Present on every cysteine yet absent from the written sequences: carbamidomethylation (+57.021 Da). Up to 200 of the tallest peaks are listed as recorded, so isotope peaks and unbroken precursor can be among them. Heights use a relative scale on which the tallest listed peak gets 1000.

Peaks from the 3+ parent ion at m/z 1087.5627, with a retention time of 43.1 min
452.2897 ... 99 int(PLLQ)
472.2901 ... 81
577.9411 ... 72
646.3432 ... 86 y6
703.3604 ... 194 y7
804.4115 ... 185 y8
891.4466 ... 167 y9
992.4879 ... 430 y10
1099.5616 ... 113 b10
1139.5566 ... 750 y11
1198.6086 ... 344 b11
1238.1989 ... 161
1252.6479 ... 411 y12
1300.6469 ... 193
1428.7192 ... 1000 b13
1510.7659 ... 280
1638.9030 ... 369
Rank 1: SVYVGNIHTQVTEPLLQEIFTSTGPVESSK (90%)
Monoisotopic mass: 3259.6612 Da
Share of listed intensity explained: 77%
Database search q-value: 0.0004

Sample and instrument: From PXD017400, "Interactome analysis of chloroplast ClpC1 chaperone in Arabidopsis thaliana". Sample organism: Arabidopsis thaliana. Recorded for this sample: material: rosette leaf, StrepTactin affinity eluate. Proteolysis was carried out with trypsin. What were the spectra measured on? Q Exactive.